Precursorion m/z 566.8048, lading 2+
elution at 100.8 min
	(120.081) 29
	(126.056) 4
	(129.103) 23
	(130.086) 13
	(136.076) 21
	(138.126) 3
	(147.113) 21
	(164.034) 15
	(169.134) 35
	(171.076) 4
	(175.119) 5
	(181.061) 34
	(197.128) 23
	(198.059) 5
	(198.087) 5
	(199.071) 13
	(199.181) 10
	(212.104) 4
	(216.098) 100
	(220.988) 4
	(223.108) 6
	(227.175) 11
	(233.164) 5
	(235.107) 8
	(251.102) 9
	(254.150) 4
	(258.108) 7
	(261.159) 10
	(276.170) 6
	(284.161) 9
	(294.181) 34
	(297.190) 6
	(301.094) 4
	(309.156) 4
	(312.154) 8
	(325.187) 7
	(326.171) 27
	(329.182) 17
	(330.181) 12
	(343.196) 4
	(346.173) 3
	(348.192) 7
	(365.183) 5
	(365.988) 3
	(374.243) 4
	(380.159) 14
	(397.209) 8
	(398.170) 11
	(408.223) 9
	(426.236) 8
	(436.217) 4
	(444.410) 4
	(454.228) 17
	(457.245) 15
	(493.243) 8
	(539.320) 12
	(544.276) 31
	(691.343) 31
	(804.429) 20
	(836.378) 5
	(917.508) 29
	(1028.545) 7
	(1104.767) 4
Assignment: SQLLFSYFK
Match probability: 99%
Modified residues: none | Formula: C56H81N11O14 | Monoisotopic mass: 1131.5964 Da | Mass error: -1.2 ppm | Matched intensity: 64% | Bond coverage: 7 of 8 | Precursor neutral mass: 1131.595 Da | Residues the ladder does not order: S1-Q2
Explained peaks:
y1+ 147.113
y2+ 294.181
y3+ 457.245
y4+ 544.276
y5+ 691.343
y5++ 346.173
y6+ 804.429
y7+ 917.508
b2+ 216.098
b3+ 329.182
y1-H2O+ 129.103
y1-NH3+ 130.086
y2-H2O+ 276.170
y8-NH3+ 1028.545
b2-H2O+ 198.087
b2-NH3+ 199.071
b3-NH3+ 312.154
int(LL-CO) 199.181
int(SY-CO) 223.108
int(LL) 227.175
int(LF-CO) 233.164
int(FS) 235.107
int(SY) 251.102
int(LF) 261.159
int(LFS-H2O) 330.181
int(LFS) 348.192
int(LLF) 374.243
int(FSY-H2O) 380.159
int(FSY) 398.170
Imm-F 120.081
Imm-Y 136.076

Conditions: Sample details: organism: Clostridium kluyveri-dominated enrichment culture; material: cell pellet; medium: mineral medium. Proteins were proteolysed with trypsin. Acquired on Q Exactive with HCD.